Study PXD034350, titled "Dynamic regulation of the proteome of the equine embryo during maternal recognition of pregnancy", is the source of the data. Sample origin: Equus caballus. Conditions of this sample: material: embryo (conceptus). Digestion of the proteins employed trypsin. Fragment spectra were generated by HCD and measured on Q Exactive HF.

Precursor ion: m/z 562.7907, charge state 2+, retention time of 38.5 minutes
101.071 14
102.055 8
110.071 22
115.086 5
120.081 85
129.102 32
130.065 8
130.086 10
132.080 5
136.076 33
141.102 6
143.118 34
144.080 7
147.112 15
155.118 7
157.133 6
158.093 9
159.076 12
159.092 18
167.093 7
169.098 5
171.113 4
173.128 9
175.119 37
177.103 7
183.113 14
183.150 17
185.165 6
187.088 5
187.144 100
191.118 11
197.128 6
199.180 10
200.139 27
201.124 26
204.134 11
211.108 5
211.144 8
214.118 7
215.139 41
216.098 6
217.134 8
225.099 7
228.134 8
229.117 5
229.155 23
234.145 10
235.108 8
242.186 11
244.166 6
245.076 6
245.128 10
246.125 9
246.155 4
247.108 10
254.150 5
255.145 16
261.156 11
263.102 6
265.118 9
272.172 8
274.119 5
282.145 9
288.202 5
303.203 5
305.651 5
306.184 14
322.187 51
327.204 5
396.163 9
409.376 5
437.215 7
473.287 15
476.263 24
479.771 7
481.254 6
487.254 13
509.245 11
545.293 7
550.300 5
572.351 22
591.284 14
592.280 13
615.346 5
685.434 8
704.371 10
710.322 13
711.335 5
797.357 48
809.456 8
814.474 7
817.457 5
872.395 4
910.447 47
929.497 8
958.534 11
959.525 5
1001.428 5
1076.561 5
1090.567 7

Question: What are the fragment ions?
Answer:
120.08 → imm(F)
158.09 → y1-NH3
175.12 → y1
187.14 → a2
197.13 → b2-H2O
215.14 → b2
322.19 → y2
437.22 → y3
550.30 → y4
797.36 → y6
910.45 → y7

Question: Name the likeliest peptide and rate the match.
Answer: {"TLLSC[Carbamidomethyl]IDFR": "high"}

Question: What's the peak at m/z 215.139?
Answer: The annotation at m/z 215.139 is b2, which stands for the first 2 residues (TL), charge 1+.

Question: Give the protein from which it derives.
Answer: Mitochondrial enolase superfamily member 1 (ENOSF1, A0A9L0R198), residues 145 to 153.

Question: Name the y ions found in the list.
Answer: y1, y2, y3, y4, y6 and y7.